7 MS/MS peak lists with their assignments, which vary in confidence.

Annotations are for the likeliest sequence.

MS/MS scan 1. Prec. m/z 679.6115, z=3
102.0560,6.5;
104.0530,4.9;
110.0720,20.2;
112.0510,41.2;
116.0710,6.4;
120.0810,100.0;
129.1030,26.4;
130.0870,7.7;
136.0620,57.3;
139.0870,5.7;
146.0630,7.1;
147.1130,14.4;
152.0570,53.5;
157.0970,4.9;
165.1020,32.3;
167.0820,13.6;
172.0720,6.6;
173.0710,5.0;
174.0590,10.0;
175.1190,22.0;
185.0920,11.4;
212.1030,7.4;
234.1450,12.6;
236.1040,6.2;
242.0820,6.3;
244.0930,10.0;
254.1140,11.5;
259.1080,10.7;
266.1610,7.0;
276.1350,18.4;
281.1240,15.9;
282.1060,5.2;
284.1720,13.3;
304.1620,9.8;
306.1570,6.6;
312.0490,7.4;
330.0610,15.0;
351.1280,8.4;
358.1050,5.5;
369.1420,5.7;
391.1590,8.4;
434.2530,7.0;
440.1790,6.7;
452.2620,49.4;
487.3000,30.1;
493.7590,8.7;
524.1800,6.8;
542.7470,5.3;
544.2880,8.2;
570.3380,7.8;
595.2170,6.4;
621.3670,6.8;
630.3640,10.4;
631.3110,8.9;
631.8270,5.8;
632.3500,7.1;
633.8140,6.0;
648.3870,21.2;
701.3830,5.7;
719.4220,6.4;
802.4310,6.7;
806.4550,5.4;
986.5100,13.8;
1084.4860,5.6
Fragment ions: 120.0810 (Imm-F) | 487.3000 (y_4) | 175.1190 (y_1) | 276.1350 (b_2) | 986.5100 (y_9-H3PO4) | 259.1080 (b_2-NH3) | 493.7590 (y_9-H3PO4(2+)) | 391.1590 (b_3) | 570.3380 (y_5-H3PO4) | 802.4310 (y_7-H3PO4) | 701.3830 (y_6-H3PO4) | 1084.4860 (y_9) | 542.7470 (y_9(2+)) | 104.0530 (Imm-M)
Proposed peptide: FQDPSS(ph)PNPSTMT(ph)PSKR (0.70); or FQDPS(ph)SPNPSTMT(ph)PSKR (0.25)
The doubt is over which residue is modified.

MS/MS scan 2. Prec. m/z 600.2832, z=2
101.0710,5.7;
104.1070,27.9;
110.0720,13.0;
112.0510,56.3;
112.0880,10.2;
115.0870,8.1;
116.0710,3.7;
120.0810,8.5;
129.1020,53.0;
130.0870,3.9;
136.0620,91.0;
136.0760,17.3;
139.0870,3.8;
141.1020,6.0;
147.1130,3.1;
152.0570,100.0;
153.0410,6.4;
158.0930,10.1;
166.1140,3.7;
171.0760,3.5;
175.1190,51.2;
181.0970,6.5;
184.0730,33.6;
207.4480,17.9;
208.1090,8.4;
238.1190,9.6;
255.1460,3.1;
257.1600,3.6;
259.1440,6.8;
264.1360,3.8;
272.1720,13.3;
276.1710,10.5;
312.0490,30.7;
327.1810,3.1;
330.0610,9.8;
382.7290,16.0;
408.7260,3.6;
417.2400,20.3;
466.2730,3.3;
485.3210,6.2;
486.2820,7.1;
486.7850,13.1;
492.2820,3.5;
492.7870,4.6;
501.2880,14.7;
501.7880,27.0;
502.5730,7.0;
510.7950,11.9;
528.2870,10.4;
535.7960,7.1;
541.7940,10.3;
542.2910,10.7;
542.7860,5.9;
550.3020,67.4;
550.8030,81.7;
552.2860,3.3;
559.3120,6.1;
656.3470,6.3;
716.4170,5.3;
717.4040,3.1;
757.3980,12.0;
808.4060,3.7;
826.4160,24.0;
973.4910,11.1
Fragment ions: 175.1190 (y_1) | 826.4160 (y_8-H3PO4) | 110.0720 (Imm-H) | 757.3980 (y_7) | 973.4910 (y_9-H3PO4) | 276.1710 (b_2) | 112.0880 (Imm-R-NH3) | 158.0930 (y_1-NH3) | 120.0810 (Imm-F) | 259.1440 (b_2-NH3) | 656.3470 (y_6)
Proposed peptide: KFS(ph)TGTSVHR (0.90)
Bonds covered: 4 of 9

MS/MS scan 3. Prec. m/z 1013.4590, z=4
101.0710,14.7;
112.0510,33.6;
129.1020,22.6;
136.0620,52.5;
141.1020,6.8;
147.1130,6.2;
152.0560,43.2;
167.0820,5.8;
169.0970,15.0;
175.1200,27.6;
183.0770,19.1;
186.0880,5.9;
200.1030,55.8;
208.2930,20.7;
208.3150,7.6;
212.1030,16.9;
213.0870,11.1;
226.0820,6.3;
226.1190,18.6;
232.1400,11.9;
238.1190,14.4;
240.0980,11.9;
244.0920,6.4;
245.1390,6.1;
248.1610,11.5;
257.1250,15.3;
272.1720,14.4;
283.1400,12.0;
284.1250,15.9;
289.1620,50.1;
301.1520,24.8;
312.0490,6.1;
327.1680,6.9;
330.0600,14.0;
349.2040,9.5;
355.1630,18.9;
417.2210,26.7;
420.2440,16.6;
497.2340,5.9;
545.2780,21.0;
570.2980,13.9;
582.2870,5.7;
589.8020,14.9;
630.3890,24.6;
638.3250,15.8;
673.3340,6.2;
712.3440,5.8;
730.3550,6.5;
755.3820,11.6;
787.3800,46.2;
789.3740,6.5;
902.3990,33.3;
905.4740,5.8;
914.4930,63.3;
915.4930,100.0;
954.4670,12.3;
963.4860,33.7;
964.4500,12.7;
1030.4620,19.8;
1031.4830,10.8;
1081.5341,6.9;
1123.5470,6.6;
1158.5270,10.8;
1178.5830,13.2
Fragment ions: 200.1030 (b_2) | 289.1620 (y_3) | 787.3800 (y_8) | 902.3990 (y_9) | 175.1200 (y_1) | 417.2210 (y_4) | 301.1520 (b_3) | 545.2780 (y_5) | 1030.4620 (y_10) | 183.0770 (b_2-NH3) | 355.1630 (int PAGE) | 226.1190 (int PAG) | 284.1250 (b_3-NH3) | 101.0710 (Imm-Q) | 283.1400 (b_3-H2O) | 232.1400 (y_2) | 1158.5270 (y_11) | 327.1680 (int QTP) | 730.3550 (y_7) | 673.3340 (y_6) | 582.2870 (int PAGELN)
Proposed peptide: AQTPASGATDRT(ph)PTAVTPAGELNESSSSQQQDGGQQQGGR (0.30); or AQTPAS(ph)GATDRTPTAVTPAGELNESSSSQQQDGGQQQGGR (0.20); or AQTPASGATDRTPTAVT(ph)PAGELNESSSSQQQDGGQQQGGR (0.20); or AQTPASGAT(ph)DRTPTAVTPAGELNESSSSQQQDGGQQQGGR (0.05); or something unlisted (0.25)
The doubt is over which residue is modified.

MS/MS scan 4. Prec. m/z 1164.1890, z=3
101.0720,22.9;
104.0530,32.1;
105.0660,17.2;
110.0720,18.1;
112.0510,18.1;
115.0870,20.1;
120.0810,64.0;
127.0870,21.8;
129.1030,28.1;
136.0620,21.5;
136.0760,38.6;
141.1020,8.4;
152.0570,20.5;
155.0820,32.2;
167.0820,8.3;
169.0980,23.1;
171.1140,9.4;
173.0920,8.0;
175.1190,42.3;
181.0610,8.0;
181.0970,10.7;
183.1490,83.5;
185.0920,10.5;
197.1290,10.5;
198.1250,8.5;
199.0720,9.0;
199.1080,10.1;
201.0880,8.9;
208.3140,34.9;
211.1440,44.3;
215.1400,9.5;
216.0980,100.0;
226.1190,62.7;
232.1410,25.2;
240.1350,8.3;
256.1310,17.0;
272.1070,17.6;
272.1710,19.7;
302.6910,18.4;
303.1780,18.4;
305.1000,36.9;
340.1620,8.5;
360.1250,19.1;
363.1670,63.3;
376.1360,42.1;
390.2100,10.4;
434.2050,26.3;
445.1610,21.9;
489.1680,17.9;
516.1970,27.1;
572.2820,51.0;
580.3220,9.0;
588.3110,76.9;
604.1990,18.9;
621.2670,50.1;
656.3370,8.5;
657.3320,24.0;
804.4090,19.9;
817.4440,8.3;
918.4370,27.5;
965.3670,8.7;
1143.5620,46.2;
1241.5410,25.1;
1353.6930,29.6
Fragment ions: 216.0980 (b_2) | 183.1490 (int PL-CO) | 588.3110 (y_6) | 120.0810 (Imm-F) | 363.1670 (b_3) | 226.1190 (int PQ) | 572.2820 (y_11-H3PO4(2+)) | 621.2670 (y_11(2+)) | 1143.5620 (y_11-H3PO4) | 211.1440 (int PL) | 175.1190 (y_1) | 155.0820 (int GP) | 104.0530 (Imm-M) | 1353.6930 (y_13-H3PO4) | 918.4370 (y_9-H3PO4) | 434.2050 (b_4) | 232.1410 (y_2) | 1241.5410 (y_11) | 657.3320 (y_7-H3PO4) | 169.0980 (int AP) | 101.0720 (Imm-Q) | 127.0870 (int GP-CO) | 804.4090 (y_8-H3PO4) | 360.1250 (int PM(ox)D) | 303.1780 (y_3) | 489.1680 (int PM(ox)DE) | 256.1310 (int TGP) | 181.0970 (int PT-H2O) | 390.2100 (y_4) | 199.1080 (int PT) | 171.1140 (int PT-CO) | 199.0720 (b_2-NH3) | 198.1250 (int PQ-CO) | 340.1620 (int PQN) | 141.1020 (int AP-CO) | 173.0920 (int TA)
Proposed peptide: SQFAPM(ox)DEDFVDTTATGPLPLPQNFS(ph)PTSAGR (0.90)
Bonds covered: 9 of 31

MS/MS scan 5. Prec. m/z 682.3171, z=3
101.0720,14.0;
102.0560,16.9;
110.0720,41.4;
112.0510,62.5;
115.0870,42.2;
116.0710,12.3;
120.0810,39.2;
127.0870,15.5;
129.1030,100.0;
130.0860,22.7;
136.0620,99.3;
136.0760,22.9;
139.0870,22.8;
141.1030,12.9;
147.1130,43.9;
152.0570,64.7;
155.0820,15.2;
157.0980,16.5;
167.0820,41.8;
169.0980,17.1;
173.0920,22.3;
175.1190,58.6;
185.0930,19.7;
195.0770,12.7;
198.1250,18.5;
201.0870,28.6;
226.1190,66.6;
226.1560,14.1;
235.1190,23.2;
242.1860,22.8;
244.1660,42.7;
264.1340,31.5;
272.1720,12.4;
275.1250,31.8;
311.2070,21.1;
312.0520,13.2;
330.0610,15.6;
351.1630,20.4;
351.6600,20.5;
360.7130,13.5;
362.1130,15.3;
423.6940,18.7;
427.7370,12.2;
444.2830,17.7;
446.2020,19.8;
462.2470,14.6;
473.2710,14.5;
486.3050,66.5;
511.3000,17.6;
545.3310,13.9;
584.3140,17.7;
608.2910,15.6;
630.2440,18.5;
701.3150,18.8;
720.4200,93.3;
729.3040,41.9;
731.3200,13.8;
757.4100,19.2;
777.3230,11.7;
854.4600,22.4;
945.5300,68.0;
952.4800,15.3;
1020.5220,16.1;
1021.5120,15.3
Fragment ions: 720.4200 (y_6) | 945.5300 (y_8) | 486.3050 (y_4) | 175.1190 (y_1) | 110.0720 (Imm-H) | 242.1860 (b_2) | 311.2070 (b_3-H3PO4) | 473.2710 (y_8(2+)) | 101.0720 (Imm-Q) | 731.3200 (b_13-H3PO4(2+)) | 360.7130 (y_6(2+)) | 777.3230 (b_7-H3PO4)
Proposed peptide: KIS(ph)PSDS(ph)PQPQPHPTLR (0.65); or KIS(ph)PS(ph)DSPQPQPHPTLR (0.20); or KISPS(ph)DS(ph)PQPQPHPTLR (0.05)
The doubt is over which residue is modified.

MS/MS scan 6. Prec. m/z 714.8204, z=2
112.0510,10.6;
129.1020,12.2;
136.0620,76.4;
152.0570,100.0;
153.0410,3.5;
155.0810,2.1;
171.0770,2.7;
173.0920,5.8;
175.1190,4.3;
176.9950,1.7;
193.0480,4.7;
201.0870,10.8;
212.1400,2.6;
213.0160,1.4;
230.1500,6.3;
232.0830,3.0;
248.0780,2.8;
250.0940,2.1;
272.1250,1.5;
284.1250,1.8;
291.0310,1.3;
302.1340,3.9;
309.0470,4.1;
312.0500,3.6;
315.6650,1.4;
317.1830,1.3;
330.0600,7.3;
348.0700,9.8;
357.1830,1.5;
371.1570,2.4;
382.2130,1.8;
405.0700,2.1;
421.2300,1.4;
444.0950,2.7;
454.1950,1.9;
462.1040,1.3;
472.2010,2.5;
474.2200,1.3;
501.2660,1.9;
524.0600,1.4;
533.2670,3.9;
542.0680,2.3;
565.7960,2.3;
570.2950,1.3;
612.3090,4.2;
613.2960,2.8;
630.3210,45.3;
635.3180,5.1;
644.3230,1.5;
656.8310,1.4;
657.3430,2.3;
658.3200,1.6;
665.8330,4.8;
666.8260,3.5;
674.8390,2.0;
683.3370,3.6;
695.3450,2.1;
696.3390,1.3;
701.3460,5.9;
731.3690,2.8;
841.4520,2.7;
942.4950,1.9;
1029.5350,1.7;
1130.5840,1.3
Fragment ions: 630.3210 (y_6) | 201.0870 (b_2) | 701.3460 (b_7-H3PO4) | 173.0920 (a_2) | 665.8330 (precursor-H3PO4(2+)) | 175.1190 (y_1) | 612.3090 (y_6-H2O) | 302.1340 (b_3) | 533.2670 (y_5) | 613.2960 (y_6-NH3) | 841.4520 (y_8-H3PO4) | 472.2010 (b_5-H2O) | 371.1570 (b_4-H2O) | 565.7960 (y_11-H3PO4(2+)) | 942.4950 (y_9-H3PO4) | 284.1250 (b_3-H2O) | 1029.5350 (y_10-H3PO4) | 357.1830 (y_7-H3PO4(2+)) | 272.1250 (int PSS) | 315.6650 (y_6(2+)) | 421.2300 (y_8-H3PO4(2+)) | 1130.5840 (y_11-H3PO4) | 317.1830 (int STK)
Proposed peptide: AETSTKT(ph)PPSSSR (0.90)
Bonds covered: 5 of 12

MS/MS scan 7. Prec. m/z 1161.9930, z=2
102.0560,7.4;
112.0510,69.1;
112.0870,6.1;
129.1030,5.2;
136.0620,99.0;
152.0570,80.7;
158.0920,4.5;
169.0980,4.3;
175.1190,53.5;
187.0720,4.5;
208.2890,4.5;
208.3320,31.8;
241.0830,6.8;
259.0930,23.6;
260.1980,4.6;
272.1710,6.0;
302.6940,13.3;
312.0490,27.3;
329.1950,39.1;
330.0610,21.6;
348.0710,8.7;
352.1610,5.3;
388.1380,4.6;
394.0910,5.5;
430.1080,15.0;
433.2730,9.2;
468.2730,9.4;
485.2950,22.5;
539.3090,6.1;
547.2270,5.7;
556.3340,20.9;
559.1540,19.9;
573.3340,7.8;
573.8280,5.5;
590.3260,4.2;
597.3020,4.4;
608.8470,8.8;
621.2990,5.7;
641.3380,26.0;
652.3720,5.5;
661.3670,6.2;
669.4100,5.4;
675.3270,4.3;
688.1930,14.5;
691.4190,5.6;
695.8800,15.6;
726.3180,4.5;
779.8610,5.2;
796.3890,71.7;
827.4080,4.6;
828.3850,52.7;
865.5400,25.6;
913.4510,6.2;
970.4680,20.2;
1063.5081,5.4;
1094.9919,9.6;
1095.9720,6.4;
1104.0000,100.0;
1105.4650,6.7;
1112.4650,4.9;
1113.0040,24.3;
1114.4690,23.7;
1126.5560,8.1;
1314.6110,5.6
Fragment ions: 796.3890 (y_18-CH4SO(2+)) | 175.1190 (y_1) | 828.3850 (y_18(2+)) | 329.1950 (y_3) | 641.3380 (y_6) | 1113.0040 (precursor-H3PO4(2+)) | 970.4680 (y_11) | 1126.5560 (y_13) | 913.4510 (y_10) | 112.0870 (Imm-R-NH3) | 1314.6110 (y_15) | 779.8610 (y_17(2+)) | 158.0920 (y_1-NH3)
Proposed peptide: S(ph)SASSPAPPM(ox)GMGVGGGSAPNTPGR (0.45); or SSASS(ph)PAPPM(ox)GMGVGGGSAPNTPGR (0.20); or S(ph)SASSPAPPMGM(ox)GVGGGSAPNTPGR (0.10); or SSAS(ph)SPAPPM(ox)GMGVGGGSAPNTPGR (0.10); or something unlisted (0.15)
The doubt is over which residue is modified.

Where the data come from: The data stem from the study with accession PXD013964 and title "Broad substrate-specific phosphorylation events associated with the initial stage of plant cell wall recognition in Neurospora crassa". Source species: Neurospora crassa. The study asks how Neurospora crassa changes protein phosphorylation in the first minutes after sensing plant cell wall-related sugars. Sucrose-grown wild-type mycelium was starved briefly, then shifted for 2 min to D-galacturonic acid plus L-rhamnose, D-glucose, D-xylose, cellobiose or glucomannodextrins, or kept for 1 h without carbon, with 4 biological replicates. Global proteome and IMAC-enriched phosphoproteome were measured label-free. The proteins were cleaved with trypsin. The measurements were made on Q Exactive.